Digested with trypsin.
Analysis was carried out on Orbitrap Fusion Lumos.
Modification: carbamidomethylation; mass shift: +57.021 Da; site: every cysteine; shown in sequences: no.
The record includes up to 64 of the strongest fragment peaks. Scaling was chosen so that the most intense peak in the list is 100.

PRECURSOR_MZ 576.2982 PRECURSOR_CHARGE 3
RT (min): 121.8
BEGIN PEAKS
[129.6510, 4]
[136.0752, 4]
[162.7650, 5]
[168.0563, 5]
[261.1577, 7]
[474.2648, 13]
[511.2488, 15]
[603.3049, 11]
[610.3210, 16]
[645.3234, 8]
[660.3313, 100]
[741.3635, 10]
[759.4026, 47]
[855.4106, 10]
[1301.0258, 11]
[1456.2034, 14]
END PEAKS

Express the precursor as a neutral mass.
1725.873 Da, i.e. (m/z − 1.00728) × 3.

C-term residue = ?
R, that is, arginine.

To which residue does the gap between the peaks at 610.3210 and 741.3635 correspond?
Observed 131.0425, residue mass 131.0405, matched to methionine (M).

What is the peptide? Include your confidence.
* PNVAEVMNIVGEIEGR | very high

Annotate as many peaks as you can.
474.2648 is y4, 511.2488 is b5, 603.3049 is y5, 610.3210 is b6, 660.3313 is y6, 741.3635 is b7, 759.4026 is y7, 855.4106 is b8

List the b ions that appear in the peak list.
b5, b6, b7 and b8.

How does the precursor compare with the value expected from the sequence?
The computed m/z is 576.2979; the error is therefore +0.5 ppm.

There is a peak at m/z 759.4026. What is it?
The ion y7 gives the peak at m/z 759.4026; it corresponds to the last 7 residues (VGEIEGR), charge 1+.